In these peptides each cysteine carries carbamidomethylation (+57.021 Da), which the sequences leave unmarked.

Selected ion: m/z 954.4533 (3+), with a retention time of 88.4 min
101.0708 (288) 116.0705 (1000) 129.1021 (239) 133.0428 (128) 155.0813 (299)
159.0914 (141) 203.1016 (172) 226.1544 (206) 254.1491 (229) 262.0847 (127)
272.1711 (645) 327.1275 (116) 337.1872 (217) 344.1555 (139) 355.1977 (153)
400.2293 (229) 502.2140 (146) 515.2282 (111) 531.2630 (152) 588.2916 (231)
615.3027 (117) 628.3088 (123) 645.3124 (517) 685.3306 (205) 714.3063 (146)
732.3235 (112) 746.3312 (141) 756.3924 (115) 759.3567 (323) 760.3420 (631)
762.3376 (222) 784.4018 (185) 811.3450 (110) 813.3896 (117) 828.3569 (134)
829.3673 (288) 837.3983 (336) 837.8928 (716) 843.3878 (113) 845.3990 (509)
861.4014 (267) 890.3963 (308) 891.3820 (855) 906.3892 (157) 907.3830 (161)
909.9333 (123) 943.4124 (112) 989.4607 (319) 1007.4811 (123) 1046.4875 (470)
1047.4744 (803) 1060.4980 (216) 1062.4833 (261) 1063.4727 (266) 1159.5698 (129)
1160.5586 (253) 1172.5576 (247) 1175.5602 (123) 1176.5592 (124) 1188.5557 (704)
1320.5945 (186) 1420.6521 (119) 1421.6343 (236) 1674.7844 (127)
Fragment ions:
101.0708 → imm Q
133.0428 → imm C(cam)
254.1491 → internal-PGV
272.1711 → y2
355.1977 → internal-PGVT
400.2293 → y3
502.2140 → b5
515.2282 → y10-NH3++
588.2916 → y5
615.3027 → b6
628.3088 → internal-PGVTCL
645.3124 → y6
759.3567 → y7
762.3376 → b7
837.3983 → y16++
843.3878 → b8-H2O
861.4014 → b8
890.3963 → y8
989.4607 → b9
1046.4875 → y10
1060.4980 → b10
1159.5698 → y11
1160.5586 → a11
1188.5557 → b11
1420.6521 → y13
ID: ISGEDLM[+15.9949]VQAQPGVTCLGVMNGGMQPR
Match probability: 0.99
Other contenders: none found
Mods: oxidation on M7
Chemical formula: C117H197N35O40S4
Monoisotopic mass: 2860.3340 Da
Mass error: +1.4 ppm
Explained intensity: 40%
Bonds covered: 16 of 26
Measured neutral mass: 2860.338 Da
Order not fixed by the main ion series: I1-D5, P12-V14, T15-C16, G18-V19, G23-M24, P26-R27

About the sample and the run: Conditions of this sample: material: tempeh; extract: SDS lysate, S-Trap tryptic peptides. enzyme=trypsin. Which instrument and fragmentation? Orbitrap Exploris 480 and HCD.